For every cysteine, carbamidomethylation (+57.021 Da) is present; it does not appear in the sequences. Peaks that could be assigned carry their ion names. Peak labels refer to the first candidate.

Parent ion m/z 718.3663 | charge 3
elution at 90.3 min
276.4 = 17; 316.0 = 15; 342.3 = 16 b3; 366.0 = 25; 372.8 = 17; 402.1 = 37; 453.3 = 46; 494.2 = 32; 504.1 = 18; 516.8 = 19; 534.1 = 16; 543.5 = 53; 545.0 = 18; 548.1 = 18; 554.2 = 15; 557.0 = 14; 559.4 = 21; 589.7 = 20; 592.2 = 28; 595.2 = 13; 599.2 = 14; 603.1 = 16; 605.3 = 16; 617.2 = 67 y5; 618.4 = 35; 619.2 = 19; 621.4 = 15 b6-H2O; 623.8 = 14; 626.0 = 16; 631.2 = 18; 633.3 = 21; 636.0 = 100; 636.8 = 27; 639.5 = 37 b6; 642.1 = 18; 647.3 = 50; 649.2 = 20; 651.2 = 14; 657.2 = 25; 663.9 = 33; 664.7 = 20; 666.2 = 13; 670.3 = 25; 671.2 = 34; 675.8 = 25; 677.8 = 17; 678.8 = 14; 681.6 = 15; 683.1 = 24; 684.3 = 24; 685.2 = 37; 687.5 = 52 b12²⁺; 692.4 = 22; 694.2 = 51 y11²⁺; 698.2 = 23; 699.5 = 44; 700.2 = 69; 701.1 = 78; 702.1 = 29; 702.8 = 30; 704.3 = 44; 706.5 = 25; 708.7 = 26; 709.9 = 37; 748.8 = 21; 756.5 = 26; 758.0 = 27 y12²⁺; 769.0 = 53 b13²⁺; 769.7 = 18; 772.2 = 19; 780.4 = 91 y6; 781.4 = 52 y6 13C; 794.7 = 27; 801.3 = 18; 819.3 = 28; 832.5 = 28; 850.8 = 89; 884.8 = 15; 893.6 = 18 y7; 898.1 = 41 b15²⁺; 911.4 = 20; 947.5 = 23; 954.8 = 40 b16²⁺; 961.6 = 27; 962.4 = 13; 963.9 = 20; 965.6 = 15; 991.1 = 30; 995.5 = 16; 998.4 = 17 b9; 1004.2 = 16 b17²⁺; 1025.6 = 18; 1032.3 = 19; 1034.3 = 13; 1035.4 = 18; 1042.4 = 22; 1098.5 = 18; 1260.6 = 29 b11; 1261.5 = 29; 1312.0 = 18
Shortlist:
* LLDPSLQCADFIYEELVK: 0.90
Theoretical neutral mass: 2152.0762 Da; Precursor error: +0.4 ppm; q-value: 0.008; Measured neutral mass: 2152.077 Da; Residues whose order the peaks leave open: L1-D3, P4-L6, C8-A9, D10-F11

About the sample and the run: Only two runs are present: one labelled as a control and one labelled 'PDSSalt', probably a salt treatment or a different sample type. Cleaved with trypsin. The data were collected using CID fragmentation. Fragments were measured at unit resolution, so match them within 0.5 m/z.